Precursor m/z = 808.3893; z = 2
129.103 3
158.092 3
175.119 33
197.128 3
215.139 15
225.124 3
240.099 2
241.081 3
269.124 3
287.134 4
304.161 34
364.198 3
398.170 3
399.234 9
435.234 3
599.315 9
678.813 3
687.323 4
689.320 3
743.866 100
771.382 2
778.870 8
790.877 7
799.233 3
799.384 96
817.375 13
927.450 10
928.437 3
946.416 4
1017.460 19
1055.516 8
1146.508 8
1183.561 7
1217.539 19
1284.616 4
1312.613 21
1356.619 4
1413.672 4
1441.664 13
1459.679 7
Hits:
- EIRAEAEQQQQ[Deamidated]ER (0.98)
Modifications: deamidation on Q11 | Precursor error: +2.6 ppm | Share of listed intensity explained: 70% | Cleavages seen: 12 of 12 | From protein: Phakinin (BFSP2, Q13515) | Position in protein: 376-388 | Order not shown by the fragments: none
Marked peaks:
ion	m/z
y1	175.119
y2	304.161
y5	689.320
y6	817.375
y7	946.416
y8	1017.460
y9	1146.508
y10	1217.539
y11^2+	687.323
y12^2+	743.866
b3	399.234
b5	599.315
b8	927.450
b9	1055.516
b10	1183.561
b11	1312.613
b12	1441.664
y1-NH3	158.092
y2-NH3	287.134
y11-NH3	1356.619
y11-NH3^2+	678.813
b2-H2O	225.124
a2	215.139
a11	1284.616

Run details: The sample under study is from Homo sapiens. The study quantifies dehydroalanine and dehydrobutyrine modifications on human lens proteins as a function of donor age and age-related nuclear cataract. Lenses from donors of different age groups, with or without cataract, were dissected into regions and fractionated by solubility before label-free proteomics. The sample: material: lens fiber cells; extract: urea-insoluble fraction; lens region: cortex. Cleavage enzyme: trypsin. Spectra from Q Exactive, fragmentation method HCD.